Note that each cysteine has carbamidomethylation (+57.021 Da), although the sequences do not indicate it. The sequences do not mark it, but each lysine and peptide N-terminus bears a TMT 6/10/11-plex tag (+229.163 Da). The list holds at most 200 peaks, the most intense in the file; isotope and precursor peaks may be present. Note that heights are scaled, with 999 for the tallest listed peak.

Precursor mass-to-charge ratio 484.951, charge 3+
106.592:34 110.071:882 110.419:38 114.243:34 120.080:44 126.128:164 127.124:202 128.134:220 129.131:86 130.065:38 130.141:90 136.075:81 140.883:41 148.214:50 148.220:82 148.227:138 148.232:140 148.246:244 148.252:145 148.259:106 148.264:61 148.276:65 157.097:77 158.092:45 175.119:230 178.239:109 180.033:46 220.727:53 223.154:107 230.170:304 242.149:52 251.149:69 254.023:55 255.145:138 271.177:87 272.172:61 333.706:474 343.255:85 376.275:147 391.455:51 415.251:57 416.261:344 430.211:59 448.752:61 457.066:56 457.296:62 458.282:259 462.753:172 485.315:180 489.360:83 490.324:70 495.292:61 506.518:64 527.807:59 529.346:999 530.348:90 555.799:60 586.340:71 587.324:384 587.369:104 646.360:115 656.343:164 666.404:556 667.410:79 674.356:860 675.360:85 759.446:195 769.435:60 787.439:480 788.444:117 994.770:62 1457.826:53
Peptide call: IDESIHLQLR
Posterior probability: 99%
Modifications: only the fixed ones; Formula: C61[13C]4H110N17[15N]O19; From protein: Eukaryotic translation initiation factor 3 subunit L (EIF3L, A0ABI8A5A2); Residues: 447-456; Taxon: Felis catus; Order taken from the database: Q8-L9
Peaks accounted for: y1 175.12; y3 416.26; y4 529.35; y5 666.40; y5 2+ 333.71; y9 2+ 555.80; b1 343.26; b2 458.28; b3 587.32; b4 674.36; b5 787.44; b6 2+ 462.75; y1-NH3 158.09; y2-NH3 271.18; b4-H2O 656.34; b5-H2O 769.44; a4 646.36; a5 759.45; internal IH-CO 223.15; internal LQ 242.15; internal IH 251.15; Imm-H 110.07; cleaved tag 230.17; tag reporter 126.13; tag reporter 127.12; tag reporter 128.13; tag reporter 129.13; tag reporter 130.14; y4 iso1 530.35; y5 iso1 667.41; b4 iso1 675.36; b5 iso1 788.44

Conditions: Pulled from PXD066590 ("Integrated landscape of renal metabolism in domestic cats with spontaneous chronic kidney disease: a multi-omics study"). Taxonomy: Felis catus. Sample conditions: material: kidney medulla. Digestion of the proteins employed trypsin. Acquired on Orbitrap Fusion Lumos.